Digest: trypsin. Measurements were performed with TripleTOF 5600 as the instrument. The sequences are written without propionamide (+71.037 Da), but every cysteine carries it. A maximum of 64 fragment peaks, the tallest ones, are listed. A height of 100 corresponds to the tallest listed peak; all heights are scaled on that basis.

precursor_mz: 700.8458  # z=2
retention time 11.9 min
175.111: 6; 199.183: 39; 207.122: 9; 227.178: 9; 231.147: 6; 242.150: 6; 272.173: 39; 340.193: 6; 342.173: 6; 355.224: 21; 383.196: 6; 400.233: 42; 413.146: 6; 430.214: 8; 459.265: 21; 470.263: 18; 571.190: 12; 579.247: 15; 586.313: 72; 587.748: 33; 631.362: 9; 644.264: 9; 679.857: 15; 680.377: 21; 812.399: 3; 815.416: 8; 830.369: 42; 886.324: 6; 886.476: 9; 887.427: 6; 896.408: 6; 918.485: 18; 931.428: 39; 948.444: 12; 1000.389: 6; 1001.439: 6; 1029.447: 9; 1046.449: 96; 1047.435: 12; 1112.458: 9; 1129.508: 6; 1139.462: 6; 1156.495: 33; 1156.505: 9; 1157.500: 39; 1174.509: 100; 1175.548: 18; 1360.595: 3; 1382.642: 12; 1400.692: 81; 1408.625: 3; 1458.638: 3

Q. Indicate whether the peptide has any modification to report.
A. The answer is no.

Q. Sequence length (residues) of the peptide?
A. It has 11 residues.

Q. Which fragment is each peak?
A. y2 272.173 | y3 400.233 | y4 586.313 | y6 830.369 | y7 931.428 | y8 1046.449 | y9 1174.509 | y9++ 587.748 | b2 227.178 | b4 470.263 | b8 1001.439 | b9 1129.508 | y5-H2O++ 342.173 | y8-NH3 1029.447 | y9-H2O 1156.505 | y9-NH3 1157.500 | y9-NH3++ 579.247 | a2 199.183 | int(IQ) 242.150

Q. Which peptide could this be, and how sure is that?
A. LIQDTEDWQPR [99%]

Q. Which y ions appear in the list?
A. y2, y3, y4, y6, y7, y8 and y9.

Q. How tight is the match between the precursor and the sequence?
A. The expected m/z is 700.8439, making the error +2.7 ppm.

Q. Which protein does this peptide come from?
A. PDZ and LIM domain 7 (A0A8P4G8E0), residues 142 to 152 (not unique: other genes encoding it, 4).

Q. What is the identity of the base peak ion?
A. Assignment for m/z 1174.509: y9, i.e. the last 9 residues (QDTEDWQPR), charge 1+.